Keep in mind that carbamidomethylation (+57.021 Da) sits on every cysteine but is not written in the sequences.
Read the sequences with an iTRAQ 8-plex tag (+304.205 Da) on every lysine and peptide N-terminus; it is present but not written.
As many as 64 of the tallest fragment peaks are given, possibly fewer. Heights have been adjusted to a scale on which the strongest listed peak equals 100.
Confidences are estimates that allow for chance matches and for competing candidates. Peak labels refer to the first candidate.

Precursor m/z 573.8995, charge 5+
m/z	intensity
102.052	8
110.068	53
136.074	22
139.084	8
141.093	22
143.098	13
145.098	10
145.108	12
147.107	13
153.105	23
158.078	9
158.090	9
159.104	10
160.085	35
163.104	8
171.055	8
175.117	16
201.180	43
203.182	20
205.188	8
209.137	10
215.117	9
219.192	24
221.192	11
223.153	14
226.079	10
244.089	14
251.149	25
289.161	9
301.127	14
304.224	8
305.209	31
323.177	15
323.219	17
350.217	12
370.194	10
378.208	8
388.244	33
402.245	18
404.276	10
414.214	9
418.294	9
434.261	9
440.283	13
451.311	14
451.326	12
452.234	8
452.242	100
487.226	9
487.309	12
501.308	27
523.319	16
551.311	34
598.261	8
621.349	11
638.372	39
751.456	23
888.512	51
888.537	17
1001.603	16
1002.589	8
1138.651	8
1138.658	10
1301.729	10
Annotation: 136.074 [immonium Y], 158.090 [y1-NH3], 175.117 [y1], 215.117 [y2-NH3], 289.161 [y3], 350.217 [internal LHV], 402.245 [y4], 414.214 [internal YHI], 452.242 [b1], 487.226 [internal SVYH], 501.308 [y5], 523.319 [a2], 551.311 [b2], 621.349 [y6-NH3], 638.372 [y6], 751.456 [y7], 888.512 [y8], 1001.603 [y9], 1138.658 [y10], 1301.729 [y11]
Top hit: M[Oxidation]VVNEGADGGQSVYHIHLHVLGGR
Match confidence: very strong, 99%
Mods: oxidation on M1 | Explained intensity: 40% | Cleavages seen: 12 of 23 | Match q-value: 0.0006 | Organism: Mus musculus | Precursor neutral mass: 2864.461 Da

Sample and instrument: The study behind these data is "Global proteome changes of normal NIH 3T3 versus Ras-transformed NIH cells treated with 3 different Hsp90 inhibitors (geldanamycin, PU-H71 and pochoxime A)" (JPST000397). Taxonomy: Mus musculus. The sample: material: cultured fibroblast cells; time: 24 h treatment; medium: DMEM with 10% fetal bovine serum; mixed in run: normal NIH-3T3 and Ras-transformed NIH-3T3 cells treated with vehicle (DMSO), geldanamycin, PU-H71 or pochoxime A. Proteolysis: trypsin. The mass spectrometer used for acquisition was TripleTOF 5600.